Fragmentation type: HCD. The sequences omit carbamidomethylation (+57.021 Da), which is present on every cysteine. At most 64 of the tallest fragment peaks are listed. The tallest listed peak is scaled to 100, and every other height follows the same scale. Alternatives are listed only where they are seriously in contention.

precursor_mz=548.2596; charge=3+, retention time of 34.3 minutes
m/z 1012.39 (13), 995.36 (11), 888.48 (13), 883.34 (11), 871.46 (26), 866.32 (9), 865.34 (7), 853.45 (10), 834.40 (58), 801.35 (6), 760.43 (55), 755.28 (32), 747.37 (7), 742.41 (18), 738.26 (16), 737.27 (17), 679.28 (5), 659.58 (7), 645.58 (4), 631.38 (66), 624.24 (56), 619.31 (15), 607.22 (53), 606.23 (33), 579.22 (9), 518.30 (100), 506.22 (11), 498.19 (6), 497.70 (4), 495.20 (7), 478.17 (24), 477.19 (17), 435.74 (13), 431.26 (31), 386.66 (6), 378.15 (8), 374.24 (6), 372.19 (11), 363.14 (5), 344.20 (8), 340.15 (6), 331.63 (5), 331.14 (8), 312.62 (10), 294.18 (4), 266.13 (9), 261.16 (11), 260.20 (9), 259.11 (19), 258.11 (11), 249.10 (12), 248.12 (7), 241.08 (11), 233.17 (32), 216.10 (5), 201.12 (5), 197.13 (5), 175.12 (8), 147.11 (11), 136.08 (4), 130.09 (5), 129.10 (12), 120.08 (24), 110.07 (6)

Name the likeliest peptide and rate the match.
QHNDEMQELSGNIK
P(correct): 99%
Alternatives: none

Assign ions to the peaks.
y5 518.30 | y6 631.38 | b5 624.24 | y7 760.43 | b5-NH3 607.22 | b5-H2O 606.23 | b6 755.28 | y4 431.26 | y8-NH3 871.46 | b4-NH3 478.17 | internal-SGN 259.11 | y7-H2O 742.41 | b4-H2O 477.19 | b6-H2O 737.27 | b6-NH3 738.26 | y8-H2O²⁺ 435.74 | y8 888.48 | b8 1012.39 | b2-NH3 249.10 | y1-H2O 129.10 | y1 147.11 | internal-LSGN 372.19 | b7 883.34 | internal-QE 258.11 | b8-NH3 995.36 | b5²⁺ 312.62 | y2 260.20 | b7-NH3 866.32 | b2 266.13 | b6²⁺ 378.15 | b7-H2O 865.34 | b4 495.20 | b2-H2O 248.12 | y3 374.24 | immonium H 110.07 | b8-NH3²⁺ 498.19 | b3-NH3 363.14 | y1-NH3 130.09 | internal-LS 201.12 | b8-H2O²⁺ 497.70

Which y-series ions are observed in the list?
y1, y2, y3, y4, y5, y6, y7 and y8.